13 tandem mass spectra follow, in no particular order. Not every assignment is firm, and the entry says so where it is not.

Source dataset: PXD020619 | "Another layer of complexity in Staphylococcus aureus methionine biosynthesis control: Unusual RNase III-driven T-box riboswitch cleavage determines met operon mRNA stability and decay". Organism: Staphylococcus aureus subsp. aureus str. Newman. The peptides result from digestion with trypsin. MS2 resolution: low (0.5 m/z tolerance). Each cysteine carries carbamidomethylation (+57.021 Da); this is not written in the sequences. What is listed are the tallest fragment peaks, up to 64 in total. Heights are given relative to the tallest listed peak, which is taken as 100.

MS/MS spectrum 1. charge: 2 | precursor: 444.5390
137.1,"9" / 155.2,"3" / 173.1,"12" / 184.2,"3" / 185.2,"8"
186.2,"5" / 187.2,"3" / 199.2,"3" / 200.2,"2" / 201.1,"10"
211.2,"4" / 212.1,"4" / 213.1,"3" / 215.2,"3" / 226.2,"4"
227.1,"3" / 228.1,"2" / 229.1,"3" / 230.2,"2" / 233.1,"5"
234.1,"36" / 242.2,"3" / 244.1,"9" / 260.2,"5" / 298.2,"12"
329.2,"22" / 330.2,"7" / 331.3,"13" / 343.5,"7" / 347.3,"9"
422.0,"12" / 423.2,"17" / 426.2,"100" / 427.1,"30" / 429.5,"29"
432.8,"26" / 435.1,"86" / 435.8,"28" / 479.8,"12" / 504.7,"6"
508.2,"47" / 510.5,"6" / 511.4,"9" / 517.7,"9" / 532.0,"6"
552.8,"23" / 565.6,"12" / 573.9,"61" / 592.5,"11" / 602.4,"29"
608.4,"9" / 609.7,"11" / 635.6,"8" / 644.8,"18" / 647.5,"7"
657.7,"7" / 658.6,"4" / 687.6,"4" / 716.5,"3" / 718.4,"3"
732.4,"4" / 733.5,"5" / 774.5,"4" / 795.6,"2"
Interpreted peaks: nothing assigned
Peptide call: not identified
Observed mass: 887.063 Da

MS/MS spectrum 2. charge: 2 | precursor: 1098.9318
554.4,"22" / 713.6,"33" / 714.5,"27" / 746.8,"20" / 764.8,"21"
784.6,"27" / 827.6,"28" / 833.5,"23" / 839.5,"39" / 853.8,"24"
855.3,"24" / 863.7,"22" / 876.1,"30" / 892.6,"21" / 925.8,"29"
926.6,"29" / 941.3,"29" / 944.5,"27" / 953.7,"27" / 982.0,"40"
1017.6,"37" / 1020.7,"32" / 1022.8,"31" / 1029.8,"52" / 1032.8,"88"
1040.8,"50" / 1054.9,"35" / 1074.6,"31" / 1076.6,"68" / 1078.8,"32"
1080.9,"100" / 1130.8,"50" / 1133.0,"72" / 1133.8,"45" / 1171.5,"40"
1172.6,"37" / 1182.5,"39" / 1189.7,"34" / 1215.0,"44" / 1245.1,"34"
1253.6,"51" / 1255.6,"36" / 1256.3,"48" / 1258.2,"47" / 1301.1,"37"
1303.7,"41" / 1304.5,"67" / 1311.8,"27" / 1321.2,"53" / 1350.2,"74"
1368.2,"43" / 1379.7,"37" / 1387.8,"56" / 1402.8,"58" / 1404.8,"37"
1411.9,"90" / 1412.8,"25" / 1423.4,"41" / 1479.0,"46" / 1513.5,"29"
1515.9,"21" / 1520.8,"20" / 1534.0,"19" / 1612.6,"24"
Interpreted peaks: nothing assigned
Peptide call: unassigned
Observed mass: 2195.849 Da

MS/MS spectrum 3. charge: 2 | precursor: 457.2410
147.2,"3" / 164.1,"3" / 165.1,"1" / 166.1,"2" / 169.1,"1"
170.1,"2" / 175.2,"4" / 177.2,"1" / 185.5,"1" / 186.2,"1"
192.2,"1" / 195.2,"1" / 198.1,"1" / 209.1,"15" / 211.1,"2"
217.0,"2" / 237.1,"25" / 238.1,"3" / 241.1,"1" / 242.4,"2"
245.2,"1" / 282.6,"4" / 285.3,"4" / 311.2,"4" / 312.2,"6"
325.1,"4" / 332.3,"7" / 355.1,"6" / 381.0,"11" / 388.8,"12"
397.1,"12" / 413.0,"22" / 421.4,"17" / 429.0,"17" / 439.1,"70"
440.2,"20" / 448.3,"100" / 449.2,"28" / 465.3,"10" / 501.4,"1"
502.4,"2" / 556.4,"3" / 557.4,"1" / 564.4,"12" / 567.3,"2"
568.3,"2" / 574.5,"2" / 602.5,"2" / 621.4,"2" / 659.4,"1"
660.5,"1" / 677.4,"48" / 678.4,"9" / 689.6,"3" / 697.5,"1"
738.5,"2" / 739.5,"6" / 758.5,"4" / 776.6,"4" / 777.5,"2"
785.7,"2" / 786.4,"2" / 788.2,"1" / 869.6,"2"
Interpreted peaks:
175.2	y1
312.2	y2
564.4	y4
677.4	y5
776.6	y6
388.8	y6++
237.1	b2
465.3	b4
739.5	b6
758.5	y6-H2O
332.3	b3-H2O
209.1	a2
448.3	prec-H2O++
678.4	y5 13C
777.5	y6 13C
Peptide call: HVIDHHR
Estimated confidence: fairly high, 95%
Monoisotopic mass: 912.4678 Da; Protein's organism: Staphylococcus aureus; Observed mass: 912.467 Da; Residues whose order the peaks leave open: none

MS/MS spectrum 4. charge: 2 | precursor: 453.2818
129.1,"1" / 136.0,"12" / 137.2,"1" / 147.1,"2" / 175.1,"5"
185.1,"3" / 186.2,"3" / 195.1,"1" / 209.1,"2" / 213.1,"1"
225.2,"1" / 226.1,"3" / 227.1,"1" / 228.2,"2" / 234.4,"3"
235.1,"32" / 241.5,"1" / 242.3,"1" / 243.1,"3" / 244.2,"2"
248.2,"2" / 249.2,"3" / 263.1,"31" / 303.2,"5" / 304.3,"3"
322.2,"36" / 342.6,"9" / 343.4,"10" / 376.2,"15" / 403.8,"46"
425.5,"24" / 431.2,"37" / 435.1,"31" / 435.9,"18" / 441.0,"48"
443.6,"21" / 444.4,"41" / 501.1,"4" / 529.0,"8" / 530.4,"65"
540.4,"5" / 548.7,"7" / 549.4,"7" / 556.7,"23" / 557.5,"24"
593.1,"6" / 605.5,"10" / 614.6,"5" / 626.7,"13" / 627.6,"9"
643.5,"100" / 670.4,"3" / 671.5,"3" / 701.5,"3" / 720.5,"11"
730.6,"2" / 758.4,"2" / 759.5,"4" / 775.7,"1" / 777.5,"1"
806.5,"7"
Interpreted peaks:
175.1	y1
303.2	y2
431.2	y3
530.4	y4
643.5	y5
322.2	y5++
806.5	y6
403.8	y6++
263.1	b2
376.2	b3
235.1	a2
444.4	prec-H2O++
136.0	imm. Y
Peptide call: VYIVQKR
Estimated confidence: fairly high, 90%
Monoisotopic mass: 904.5494 Da; Protein's organism: Staphylococcus aureus; Observed mass: 904.549 Da; Residues whose order the peaks leave open: none

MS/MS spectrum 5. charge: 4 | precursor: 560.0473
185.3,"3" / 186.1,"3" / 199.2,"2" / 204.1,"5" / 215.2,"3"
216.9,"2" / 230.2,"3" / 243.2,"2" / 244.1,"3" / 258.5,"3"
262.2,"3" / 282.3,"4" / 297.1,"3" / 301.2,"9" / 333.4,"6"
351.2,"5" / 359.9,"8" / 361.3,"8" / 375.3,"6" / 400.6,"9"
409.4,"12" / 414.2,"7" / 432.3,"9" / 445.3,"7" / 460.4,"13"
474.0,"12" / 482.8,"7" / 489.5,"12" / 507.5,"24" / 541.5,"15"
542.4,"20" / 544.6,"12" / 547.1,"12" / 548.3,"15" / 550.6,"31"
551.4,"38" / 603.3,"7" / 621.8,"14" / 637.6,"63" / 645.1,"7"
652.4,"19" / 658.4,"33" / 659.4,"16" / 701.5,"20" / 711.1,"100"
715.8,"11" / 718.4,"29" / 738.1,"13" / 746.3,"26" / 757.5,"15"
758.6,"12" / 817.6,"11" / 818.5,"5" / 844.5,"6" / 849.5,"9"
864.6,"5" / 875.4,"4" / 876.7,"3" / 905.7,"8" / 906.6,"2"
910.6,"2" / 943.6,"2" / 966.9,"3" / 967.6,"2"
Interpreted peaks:
375.3	y3
489.5	y4
603.3	y5
718.4	y6
359.9	y6++
817.6	y7
409.4	y7++
482.8	y8++
910.6	b9
637.6	b12++
711.1	b13++
507.5	b14+++
621.8	b17+++
818.5	y7 13C
Peptide call: GNKVNIVKGEAYFVDNNSLR
Estimated confidence: fairly high, 90%
Monoisotopic mass: 2236.1600 Da; Observed mass: 2236.160 Da; Residues whose order the peaks leave open: G1-G9, E10-Y12, S18-R20

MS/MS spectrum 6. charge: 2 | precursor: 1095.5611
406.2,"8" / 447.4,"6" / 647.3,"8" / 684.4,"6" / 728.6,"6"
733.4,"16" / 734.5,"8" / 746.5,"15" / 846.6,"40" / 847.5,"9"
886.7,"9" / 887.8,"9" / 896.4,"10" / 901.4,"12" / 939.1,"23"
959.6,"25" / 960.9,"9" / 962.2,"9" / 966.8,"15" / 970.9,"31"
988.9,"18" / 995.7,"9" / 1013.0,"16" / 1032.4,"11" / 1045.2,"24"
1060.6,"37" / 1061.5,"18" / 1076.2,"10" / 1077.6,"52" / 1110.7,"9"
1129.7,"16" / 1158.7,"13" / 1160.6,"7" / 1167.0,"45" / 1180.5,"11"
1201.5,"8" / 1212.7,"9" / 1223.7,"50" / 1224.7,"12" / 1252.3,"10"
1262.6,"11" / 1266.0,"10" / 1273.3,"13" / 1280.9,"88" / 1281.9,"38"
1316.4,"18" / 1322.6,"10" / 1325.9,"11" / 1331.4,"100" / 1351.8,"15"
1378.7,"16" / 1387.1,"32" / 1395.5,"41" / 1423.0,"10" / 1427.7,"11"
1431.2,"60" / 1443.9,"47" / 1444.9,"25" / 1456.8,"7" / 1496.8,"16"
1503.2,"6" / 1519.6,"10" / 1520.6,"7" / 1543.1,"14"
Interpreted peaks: nothing assigned
Peptide call: unidentified
Observed mass: 2189.108 Da

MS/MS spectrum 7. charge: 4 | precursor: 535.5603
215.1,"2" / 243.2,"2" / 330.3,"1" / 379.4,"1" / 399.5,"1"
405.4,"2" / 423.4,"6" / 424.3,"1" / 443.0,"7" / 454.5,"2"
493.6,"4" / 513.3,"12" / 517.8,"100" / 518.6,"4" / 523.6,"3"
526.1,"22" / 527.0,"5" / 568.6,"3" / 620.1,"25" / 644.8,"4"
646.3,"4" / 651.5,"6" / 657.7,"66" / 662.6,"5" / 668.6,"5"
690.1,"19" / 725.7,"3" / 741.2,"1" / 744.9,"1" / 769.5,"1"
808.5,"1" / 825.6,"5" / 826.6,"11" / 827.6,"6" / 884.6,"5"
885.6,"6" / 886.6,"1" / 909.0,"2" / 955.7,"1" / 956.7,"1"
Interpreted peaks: nothing assigned
Peptide call: unknown
Observed mass: 2138.212 Da

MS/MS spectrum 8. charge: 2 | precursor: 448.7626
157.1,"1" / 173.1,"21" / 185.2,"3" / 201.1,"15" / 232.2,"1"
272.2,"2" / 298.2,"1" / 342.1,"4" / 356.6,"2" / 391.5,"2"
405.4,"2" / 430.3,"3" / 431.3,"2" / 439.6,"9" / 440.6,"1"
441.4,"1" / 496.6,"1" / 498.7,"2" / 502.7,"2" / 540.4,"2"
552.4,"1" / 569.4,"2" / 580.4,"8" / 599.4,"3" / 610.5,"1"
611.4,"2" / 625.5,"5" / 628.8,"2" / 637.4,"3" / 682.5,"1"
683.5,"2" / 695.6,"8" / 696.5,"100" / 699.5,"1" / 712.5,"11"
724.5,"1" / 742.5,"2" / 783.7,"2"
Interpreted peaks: nothing assigned
Peptide call: no reliable match
Observed mass: 895.511 Da

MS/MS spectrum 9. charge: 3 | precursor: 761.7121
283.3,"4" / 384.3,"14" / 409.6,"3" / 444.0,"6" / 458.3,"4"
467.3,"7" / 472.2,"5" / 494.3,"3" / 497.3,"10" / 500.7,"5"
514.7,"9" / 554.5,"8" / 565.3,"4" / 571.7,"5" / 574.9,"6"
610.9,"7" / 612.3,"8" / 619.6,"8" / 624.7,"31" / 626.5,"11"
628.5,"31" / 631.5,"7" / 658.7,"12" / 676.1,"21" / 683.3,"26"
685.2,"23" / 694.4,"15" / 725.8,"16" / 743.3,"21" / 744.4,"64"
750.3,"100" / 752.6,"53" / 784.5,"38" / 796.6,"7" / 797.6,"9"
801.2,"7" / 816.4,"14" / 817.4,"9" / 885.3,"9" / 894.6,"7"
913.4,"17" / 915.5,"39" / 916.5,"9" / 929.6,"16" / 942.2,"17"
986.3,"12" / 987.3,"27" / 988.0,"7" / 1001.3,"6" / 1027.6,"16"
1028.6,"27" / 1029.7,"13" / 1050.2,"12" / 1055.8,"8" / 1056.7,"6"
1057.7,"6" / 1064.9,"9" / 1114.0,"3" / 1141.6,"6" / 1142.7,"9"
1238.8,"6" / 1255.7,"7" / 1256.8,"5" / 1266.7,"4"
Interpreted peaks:
612.3	y5
915.5	y8
694.4	y12++
1027.6	y18++
444.0	b4
685.2	b12++
750.3	b7-H2O
676.1	b12-H2O++
916.5	y8 13C
Peptide call: NDLTNPIKKETNTDSHQEAK
Estimated confidence: very low, 30%
Observed mass: 2282.114 Da

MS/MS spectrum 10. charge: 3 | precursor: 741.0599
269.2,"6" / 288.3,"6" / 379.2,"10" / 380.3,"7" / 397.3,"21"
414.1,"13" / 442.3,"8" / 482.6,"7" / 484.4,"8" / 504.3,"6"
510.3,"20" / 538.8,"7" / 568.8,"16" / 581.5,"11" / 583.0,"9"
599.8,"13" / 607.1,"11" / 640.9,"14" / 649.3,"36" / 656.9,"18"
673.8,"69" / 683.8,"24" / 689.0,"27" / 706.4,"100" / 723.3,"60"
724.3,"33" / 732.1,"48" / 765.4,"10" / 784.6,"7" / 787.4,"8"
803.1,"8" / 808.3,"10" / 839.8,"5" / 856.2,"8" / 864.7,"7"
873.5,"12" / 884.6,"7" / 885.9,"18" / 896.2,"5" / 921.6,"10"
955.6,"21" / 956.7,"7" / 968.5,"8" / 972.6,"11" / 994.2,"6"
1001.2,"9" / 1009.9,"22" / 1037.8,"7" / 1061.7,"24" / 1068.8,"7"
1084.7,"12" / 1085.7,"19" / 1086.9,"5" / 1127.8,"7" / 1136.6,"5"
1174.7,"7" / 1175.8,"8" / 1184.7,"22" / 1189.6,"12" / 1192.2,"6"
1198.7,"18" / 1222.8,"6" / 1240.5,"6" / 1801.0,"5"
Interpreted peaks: nothing assigned
Peptide call: no peptide assigned
Observed mass: 2220.158 Da

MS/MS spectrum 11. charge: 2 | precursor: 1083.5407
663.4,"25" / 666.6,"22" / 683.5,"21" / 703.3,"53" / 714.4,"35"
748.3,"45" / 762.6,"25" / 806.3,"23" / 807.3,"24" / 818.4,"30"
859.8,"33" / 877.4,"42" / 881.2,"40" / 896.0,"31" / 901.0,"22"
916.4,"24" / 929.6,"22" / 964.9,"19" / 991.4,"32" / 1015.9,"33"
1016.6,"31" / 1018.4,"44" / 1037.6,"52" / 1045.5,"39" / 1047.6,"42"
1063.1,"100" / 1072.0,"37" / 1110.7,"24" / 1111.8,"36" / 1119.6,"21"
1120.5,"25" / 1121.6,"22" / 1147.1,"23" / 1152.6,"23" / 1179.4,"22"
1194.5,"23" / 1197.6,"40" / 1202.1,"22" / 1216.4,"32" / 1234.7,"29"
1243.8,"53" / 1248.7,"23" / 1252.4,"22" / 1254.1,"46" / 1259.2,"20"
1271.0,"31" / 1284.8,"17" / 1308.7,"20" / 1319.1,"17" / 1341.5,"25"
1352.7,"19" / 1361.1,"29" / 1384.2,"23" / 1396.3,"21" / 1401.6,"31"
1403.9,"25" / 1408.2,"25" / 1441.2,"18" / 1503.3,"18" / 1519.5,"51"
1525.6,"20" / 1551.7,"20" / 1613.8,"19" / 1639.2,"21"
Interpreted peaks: nothing assigned
Peptide call: no peptide assigned
Observed mass: 2165.067 Da

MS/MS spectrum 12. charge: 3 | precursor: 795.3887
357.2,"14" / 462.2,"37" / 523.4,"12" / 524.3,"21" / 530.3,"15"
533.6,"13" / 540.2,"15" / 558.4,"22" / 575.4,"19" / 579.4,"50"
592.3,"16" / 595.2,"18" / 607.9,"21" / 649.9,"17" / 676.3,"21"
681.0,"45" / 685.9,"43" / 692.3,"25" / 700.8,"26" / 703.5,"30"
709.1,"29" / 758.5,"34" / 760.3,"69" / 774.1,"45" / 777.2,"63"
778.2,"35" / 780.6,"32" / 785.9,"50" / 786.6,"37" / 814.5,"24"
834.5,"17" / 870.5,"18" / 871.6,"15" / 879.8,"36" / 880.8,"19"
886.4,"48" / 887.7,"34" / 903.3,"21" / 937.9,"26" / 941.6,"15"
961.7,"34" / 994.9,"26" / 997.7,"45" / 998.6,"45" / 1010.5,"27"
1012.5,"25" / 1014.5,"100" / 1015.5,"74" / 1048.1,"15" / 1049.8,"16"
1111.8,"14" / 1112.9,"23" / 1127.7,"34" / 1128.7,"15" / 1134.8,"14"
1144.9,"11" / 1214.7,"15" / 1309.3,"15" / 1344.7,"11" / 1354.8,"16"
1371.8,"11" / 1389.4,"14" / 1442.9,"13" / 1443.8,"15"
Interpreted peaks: nothing assigned
Peptide call: unassigned
Observed mass: 2383.144 Da

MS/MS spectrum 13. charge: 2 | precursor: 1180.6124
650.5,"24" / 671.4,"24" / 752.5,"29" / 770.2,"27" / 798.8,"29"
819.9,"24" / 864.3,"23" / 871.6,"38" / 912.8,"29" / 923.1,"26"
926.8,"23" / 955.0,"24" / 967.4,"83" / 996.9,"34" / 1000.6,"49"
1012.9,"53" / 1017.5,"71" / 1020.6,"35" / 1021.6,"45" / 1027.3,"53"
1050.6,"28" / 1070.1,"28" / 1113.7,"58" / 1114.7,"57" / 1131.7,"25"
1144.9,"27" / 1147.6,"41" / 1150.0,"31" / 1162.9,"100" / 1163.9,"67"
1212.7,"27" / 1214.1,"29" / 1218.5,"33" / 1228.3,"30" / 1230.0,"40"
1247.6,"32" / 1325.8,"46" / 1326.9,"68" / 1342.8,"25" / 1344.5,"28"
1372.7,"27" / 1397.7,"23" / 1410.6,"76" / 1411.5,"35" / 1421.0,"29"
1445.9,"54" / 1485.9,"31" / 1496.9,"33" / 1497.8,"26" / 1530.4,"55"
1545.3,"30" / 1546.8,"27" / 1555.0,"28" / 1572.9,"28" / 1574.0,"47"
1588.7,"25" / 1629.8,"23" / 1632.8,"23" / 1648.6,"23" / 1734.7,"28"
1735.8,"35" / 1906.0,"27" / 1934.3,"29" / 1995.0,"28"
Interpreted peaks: nothing assigned
Peptide call: not identified
Observed mass: 2359.210 Da